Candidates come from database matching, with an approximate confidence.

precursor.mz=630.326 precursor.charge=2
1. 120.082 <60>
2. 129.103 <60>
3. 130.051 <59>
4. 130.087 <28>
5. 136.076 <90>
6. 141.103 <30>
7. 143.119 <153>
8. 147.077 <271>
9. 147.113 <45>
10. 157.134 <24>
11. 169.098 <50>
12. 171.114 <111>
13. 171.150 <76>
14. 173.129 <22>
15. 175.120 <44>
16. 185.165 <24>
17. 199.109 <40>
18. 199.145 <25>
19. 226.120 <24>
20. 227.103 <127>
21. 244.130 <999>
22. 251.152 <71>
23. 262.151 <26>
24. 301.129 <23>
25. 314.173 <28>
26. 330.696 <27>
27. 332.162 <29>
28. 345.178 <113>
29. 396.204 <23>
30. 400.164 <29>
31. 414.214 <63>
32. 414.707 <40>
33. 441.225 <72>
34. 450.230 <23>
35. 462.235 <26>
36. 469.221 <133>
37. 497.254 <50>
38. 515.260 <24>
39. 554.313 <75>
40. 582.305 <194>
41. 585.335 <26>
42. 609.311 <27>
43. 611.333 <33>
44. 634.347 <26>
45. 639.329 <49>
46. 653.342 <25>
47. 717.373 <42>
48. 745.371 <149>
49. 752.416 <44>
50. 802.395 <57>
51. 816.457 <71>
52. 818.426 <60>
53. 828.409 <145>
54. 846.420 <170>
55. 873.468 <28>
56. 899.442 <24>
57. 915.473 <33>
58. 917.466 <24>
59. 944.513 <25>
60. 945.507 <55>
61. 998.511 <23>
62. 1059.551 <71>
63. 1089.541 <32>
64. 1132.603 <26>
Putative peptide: VAPAYHLYTPQ (prob. 0.99)
Chemical formula: C60H86N14O16
Calculated mass: 1258.6346 Da
Share of listed intensity explained: 63%
Cleavages seen: 6 of 10
Specificity: one end was not made by the enzyme
Ion assignments: 130.051 -> y1-NH3 | 136.076 -> imm(Y) | 141.103 -> internal-AP-CO | 143.119 -> a2 | 147.077 -> y1 | 169.098 -> internal-AP | 171.114 -> b2 | 199.109 -> internal-TP | 226.120 -> y2-H2O | 227.103 -> y2-NH3 | 244.130 -> y2 | 251.152 -> internal-HL | 301.129 -> internal-YH | 332.162 -> internal-PAY | 345.178 -> y3 | 414.214 -> internal-YHL | 469.221 -> internal-PAYH | 515.260 -> internal-HLYT | 582.305 -> internal-PAYHL | 611.333 -> a6 | 639.329 -> b6 | 745.371 -> internal-PAYHLY | 752.416 -> b7 | 915.473 -> b8 | 998.511 -> b9-H2O | 1089.541 -> y9

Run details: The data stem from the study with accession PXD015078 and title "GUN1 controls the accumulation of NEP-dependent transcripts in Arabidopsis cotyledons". Origin (species): Arabidopsis thaliana. Soluble proteins from ground 6 DAS seedlings in HEPES buffer, short SDS-PAGE, in-gel trypsin digestion; nanoLC on a 40 cm C18 column, 60 min gradient, Q Exactive HF DDA (top 30). Sample details: strain: Col-0; genotype: wild type; material: seedlings (cotyledons); treatment: none (no lincomycin); time: 6 days after sowing; extract: soluble protein fraction. The proteins had been digested by trypsin.